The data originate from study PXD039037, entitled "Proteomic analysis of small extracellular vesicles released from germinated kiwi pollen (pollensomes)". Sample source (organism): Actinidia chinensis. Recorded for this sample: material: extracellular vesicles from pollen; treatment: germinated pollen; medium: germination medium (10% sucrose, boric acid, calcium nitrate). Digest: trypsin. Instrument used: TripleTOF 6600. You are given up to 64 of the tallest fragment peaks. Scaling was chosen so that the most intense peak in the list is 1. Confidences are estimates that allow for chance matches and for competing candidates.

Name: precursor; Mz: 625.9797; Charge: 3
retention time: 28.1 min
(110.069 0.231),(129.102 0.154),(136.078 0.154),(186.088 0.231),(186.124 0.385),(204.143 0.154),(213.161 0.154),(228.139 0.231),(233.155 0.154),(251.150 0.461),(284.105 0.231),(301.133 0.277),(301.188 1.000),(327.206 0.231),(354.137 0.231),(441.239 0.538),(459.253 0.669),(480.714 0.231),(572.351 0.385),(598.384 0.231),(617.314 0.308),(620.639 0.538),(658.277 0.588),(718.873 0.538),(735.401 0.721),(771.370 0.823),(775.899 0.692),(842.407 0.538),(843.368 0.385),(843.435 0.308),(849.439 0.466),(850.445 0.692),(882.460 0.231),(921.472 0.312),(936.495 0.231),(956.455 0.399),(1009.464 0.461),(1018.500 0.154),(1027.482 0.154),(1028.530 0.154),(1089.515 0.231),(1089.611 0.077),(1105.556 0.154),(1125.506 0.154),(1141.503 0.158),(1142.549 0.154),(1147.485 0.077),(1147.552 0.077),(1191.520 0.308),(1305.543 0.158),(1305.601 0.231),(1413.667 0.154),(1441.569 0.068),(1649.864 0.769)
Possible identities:
1. YHDELIANANYIGTPGK	0.99
Modifications: none
Monoisotopic mass: 1874.9163 Da
Mass error: +0.5 ppm
Share of listed intensity explained: 47%
From protein: Fructose-bisphosphate aldolase (CEY00_Acc13454, A0A2R6QW32)
Protein positions: 8-24
Species: Actinidia chinensis
Measured neutral mass: 1874.917 Da
Order not fixed by the main ion series: Y1-H2, D3-L5, G13-T14, P15-K17
Identified fragments: 301.188 [y_3]; 459.253 [y_5]; 572.351 [y_6]; 735.401 [y_7]; 849.439 [y_8]; 1105.556 [y_11]; 301.133 [b_2]; 658.277 [b_5]; 771.370 [b_6]; 842.407 [b_7]; 956.455 [b_8]; 1027.482 [b_9]; 129.102 [y_1-H2O]; 186.124 [y_2-H2O]; 441.239 [y_5-H2O]; 1009.464 [b_9-H2O]; 186.088 [int(AN)]; 110.069 [Imm-H]; 136.078 [Imm-Y]